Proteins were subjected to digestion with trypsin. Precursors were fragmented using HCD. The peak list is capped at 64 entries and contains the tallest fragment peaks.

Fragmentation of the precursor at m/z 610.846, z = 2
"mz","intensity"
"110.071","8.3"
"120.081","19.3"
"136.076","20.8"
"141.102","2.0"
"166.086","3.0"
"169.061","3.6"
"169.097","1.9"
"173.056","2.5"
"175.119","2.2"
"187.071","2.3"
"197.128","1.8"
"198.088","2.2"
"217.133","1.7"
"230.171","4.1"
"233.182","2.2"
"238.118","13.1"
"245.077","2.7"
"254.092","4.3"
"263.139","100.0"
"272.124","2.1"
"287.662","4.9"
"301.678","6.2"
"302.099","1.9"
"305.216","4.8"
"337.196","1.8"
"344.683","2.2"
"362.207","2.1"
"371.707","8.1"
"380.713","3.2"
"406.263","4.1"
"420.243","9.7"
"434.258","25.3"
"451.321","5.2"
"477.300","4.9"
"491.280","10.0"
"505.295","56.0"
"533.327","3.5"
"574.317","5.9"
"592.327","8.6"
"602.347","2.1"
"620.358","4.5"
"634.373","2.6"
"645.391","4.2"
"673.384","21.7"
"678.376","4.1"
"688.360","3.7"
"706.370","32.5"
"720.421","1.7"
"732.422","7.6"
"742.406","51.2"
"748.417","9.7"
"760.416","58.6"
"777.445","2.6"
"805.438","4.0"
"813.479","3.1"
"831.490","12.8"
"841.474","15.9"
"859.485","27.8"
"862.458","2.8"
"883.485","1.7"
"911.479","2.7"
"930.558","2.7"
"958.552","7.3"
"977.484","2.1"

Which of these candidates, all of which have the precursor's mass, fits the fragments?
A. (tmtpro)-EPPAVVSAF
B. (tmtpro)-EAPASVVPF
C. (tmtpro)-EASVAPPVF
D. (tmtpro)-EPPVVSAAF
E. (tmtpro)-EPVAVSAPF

(tmtpro)-EAPASVVPF, choice B.

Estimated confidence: confident
Peak assignments: 166.086 (y1), 263.139 (y2), 362.207 (y3), 434.258 (b1), 505.295 (b2), 602.347 (b3), 673.384 (b4), 760.416 (b5), 859.485 (b6), 958.552 (b7), 742.406 (b5-H2O), 841.474 (b6-H2O), 406.263 (a1), 477.300 (a2), 645.391 (a4), 732.422 (a5), 831.490 (a6), 930.558 (a7), 141.102 (int(AP-CO)), 169.097 (int(AP)), 197.128 (int(VP)), 120.081 (immonium F), 305.216 (tag ion)